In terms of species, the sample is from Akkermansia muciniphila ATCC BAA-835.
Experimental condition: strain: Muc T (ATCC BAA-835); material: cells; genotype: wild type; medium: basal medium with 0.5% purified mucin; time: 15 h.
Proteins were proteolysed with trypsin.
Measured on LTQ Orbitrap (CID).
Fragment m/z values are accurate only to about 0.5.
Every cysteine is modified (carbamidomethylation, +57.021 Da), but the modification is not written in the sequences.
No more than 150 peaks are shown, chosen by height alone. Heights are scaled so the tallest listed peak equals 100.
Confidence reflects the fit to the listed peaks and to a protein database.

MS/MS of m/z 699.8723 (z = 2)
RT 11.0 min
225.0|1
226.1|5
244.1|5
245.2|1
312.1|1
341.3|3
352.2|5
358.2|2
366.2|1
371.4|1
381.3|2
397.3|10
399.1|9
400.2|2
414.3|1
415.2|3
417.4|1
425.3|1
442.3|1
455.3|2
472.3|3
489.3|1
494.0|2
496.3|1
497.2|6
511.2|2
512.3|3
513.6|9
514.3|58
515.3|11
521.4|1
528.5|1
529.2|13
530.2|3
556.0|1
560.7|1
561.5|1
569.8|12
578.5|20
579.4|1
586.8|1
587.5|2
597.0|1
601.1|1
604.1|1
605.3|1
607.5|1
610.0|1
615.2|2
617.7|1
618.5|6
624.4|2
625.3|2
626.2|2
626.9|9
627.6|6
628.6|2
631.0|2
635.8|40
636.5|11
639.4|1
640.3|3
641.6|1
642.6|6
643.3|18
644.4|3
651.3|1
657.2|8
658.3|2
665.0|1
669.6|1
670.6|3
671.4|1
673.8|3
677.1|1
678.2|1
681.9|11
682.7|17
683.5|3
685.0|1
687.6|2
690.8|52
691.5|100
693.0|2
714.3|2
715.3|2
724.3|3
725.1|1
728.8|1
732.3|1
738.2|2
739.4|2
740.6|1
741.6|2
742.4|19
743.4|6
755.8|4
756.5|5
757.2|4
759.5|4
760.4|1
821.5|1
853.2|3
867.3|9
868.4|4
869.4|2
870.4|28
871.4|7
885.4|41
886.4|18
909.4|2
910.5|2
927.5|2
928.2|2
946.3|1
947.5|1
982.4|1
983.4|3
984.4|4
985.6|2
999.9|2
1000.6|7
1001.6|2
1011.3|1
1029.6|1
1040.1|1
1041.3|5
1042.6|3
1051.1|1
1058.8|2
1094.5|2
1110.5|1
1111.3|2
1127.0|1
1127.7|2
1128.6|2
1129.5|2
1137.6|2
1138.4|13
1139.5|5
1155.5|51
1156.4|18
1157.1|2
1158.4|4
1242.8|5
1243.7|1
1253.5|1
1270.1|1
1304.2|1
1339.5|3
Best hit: RLEDEVKGGGNPK
How sure: almost certain
Modifications: none
Precursor mass error: +2.7 ppm
From protein: Phosphoenolpyruvate carboxykinase [GTP] (pckG, B2URF0)
Residues whose order the peaks leave open: R1-E3, G10-N11
Ions assigned: y2-H2O = 226.1; y2 = 244.1; y4-H2O = 397.3; b3 = 399.1; b3 M+1 = 400.2; y4 = 415.2; y5 = 472.3; b4-NH3 = 497.2; b4 = 514.3; b4 M+1 = 515.3; y6 = 529.2; y6 M+1 = 530.2; b11^2 = 578.5; a5 = 615.2; b5-H2O = 625.3; b12^2 = 626.9; y7-NH3 = 640.3; b5 = 643.3; b5 M+1 = 644.4; y7 = 657.2; y7 M+1 = 658.3; precursor-H2O^2 = 690.8; a6 = 714.3; b6-H2O = 724.3; b6-H2O M+1 = 725.1; b6 = 742.4; b6 M+1 = 743.4; y8 = 756.5; y9-H2O = 867.3; b7 = 870.4; b7 M+1 = 871.4; y9 = 885.4; y9 M+1 = 886.4; b8 = 927.5; y10-NH3 = 983.4; b9 = 984.4; b9 M+1 = 985.6; y10 = 1000.6; y10 M+1 = 1001.6; b11-NH3 = 1138.4; b11-NH3 M+1 = 1139.5; b11 = 1155.5; b11 M+1 = 1156.4